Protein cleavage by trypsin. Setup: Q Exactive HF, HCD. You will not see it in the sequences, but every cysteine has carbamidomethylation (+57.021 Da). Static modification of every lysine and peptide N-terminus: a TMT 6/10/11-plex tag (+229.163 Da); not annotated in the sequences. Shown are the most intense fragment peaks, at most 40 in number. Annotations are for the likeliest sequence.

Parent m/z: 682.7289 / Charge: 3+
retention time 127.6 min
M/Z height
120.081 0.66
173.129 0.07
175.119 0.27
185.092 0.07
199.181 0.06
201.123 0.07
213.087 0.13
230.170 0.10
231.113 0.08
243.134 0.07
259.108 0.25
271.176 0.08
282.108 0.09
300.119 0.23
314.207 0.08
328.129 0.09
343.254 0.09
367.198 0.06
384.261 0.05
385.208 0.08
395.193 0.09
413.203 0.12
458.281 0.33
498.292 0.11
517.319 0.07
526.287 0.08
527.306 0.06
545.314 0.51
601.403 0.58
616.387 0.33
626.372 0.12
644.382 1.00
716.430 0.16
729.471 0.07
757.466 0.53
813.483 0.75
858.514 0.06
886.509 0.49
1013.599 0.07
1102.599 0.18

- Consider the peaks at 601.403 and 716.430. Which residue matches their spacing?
  The gap comes to 115.027. The residue that fits is aspartate (D), residue mass 115.027.

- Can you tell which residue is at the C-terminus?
  Arginine, symbol R.

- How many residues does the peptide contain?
  16 residues in total.

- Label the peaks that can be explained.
  175.119 (y(1)) | 601.403 (y(5)) | 716.430 (y(6)) | 813.483 (y(7)) | 1013.599 (y(9)) | 343.254 (b(1)) | 458.281 (b(2)) | 545.314 (b(3)) | 644.382 (b(4)) | 757.466 (b(5)) | 886.509 (b(6)) | 271.176 (y(2)-NH3) | 384.261 (y(3)-NH3) | 527.306 (b(3)-H2O) | 626.372 (b(4)-H2O) | 1102.599 (b(8)-H2O) | 517.319 (a(3)) | 616.387 (a(4)) | 729.471 (a(5)) | 858.514 (a(6)) | 173.129 (internal SI-CO) | 185.092 (internal PD-CO) | 201.123 (internal SI) | 213.087 (internal PD) | 243.134 (internal IE) | 282.108 (internal PDS-H2O) | 300.119 (internal PDS) | 314.207 (internal SLL) | 413.203 (internal SIPD) | 526.287 (internal PDSLL) | 120.081 (Imm-F) | 230.170 (whole tag)

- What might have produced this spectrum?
  LDSVIEFSIPDSLLIR (confidence 99%)

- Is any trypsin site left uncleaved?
  No missed sites.

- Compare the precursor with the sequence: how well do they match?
  Calculation gives m/z 682.7277, hence an error of +1.8 ppm.

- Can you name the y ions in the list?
  y1, y5, y6, y7 and y9.